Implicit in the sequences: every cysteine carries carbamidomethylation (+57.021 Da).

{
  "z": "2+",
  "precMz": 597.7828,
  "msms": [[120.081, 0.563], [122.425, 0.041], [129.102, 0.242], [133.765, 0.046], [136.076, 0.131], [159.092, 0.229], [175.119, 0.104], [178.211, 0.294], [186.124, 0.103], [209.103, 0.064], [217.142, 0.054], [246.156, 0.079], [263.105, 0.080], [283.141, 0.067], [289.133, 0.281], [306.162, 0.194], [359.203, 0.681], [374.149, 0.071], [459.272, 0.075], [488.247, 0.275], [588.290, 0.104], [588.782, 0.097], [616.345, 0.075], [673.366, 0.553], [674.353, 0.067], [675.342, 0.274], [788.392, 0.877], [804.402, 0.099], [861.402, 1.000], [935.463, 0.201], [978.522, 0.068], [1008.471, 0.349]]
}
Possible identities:
* CVFDVDVNAR [99%]
Mods: only the fixed ones
Molecular formula: C50H79N15O17S
Mass error: +1.0 ppm
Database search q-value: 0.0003
Source protein: Unextended protein (LOC118278551, A0A9R0F2H2)
Stretches of unproven order: C1-V2, V5-D6, V7-N8
Fragment matches: {"F immonium": 120.081, "y1": 175.119, "y2": 246.156, "y4": 459.272, "p-H2O^2+": 588.782, "y6": 673.366, "y7": 788.392, "y8": 935.463}

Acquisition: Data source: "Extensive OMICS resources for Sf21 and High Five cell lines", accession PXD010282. Organisms in this study: Spodoptera frugiperda and Trichoplusia ni. Sample details: strain: High Five; material: cells; extract: tryptic peptides, high pH reversed-phase prefractionated; method: MaxQuant Andromeda peak list, HCD FTMS. Digest: trypsin. Where isotope peaks gave a fragment's charge, it was converted to its singly charged m/z.